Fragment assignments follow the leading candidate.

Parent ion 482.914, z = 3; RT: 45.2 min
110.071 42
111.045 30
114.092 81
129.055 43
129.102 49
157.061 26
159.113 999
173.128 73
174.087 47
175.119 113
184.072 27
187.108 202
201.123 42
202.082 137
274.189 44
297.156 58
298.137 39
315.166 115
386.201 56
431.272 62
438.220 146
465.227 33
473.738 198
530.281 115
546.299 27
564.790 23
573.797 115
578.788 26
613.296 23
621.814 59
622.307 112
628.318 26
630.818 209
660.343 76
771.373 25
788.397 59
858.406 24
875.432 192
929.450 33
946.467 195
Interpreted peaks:
159.113: a2+
630.818: y11++
187.108: b2+
473.738: y8++
946.467: y8+
875.432: y7+
438.220: y7++
202.082: internal-NS
573.797: y10++
530.281: y9++
315.166: internal-NSL
175.119: y1+
622.307: y11-NH3++
660.343: y5+
173.128: internal-SL-CO
431.272: y3+
621.814: y11-H2O++
788.397: y6+
297.156: internal-NSL-H2O
386.201: internal-NSLA
174.087: internal-NS-CO
201.123: internal-SL
929.450: y8-NH3+
465.227: y8-NH3++
546.299: y4+
184.072: internal-NS-H2O
771.373: y6-NH3+
858.406: y7-NH3+
564.790: y10-H2O++
Top hit: SVNSLASQNDQKR
Match confidence: 0.99
Other contenders: none
Mods: none
Chemical formula: C57H99N21O23
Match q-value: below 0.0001
Order not shown by the fragments: S1-V2, Q11-K12

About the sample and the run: The specimen is from Nematostella vectensis. Proteolytic enzyme: trypsin. Instrument and fragmentation method: Q Exactive, HCD.